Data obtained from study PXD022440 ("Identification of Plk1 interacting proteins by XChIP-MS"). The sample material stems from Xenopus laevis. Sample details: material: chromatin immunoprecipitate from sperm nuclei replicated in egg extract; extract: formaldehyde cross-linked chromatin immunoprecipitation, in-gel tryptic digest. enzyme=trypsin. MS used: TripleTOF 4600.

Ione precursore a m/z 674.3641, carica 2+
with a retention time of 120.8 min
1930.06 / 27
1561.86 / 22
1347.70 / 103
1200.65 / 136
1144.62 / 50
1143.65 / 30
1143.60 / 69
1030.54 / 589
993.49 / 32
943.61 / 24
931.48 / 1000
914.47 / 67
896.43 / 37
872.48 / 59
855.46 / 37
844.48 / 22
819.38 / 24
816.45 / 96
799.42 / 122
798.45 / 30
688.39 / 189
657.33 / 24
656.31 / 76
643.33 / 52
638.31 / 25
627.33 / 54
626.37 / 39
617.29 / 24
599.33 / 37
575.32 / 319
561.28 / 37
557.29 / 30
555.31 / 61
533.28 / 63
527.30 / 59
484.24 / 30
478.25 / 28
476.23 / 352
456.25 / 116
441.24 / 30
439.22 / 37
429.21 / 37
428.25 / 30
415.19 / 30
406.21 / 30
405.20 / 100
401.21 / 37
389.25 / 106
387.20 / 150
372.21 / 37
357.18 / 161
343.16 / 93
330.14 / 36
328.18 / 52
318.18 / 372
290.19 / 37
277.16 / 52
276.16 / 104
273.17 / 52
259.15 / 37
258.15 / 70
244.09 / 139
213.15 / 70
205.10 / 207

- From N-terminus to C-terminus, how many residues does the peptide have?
  Its length is 12 residues.

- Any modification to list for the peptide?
  No, there is none to report.

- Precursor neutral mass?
  Subtract 1.00728 from the m/z and multiply the result by 2: 1346.714 Da.

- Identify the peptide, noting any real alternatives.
  FGLVDQLVAEEK
Confidence in the match: high

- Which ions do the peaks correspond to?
  b2	205.10
int. DQ	244.09
y2-18	258.15
a3	290.19
b3	318.18
int. VDQ	343.16
y3	405.20
y4	476.23
y5-18	557.29
y6	688.39
y7-17	799.42
y7	816.45
b8-17	855.46
b8	872.48
y8	931.48
y9	1030.54
y11	1200.65

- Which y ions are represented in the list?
  y3, y4, y6, y7, y8, y9 and y11.

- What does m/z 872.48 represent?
  m/z 872.48: b8, the first 8 residues (FGLVDQLV), charge 1+.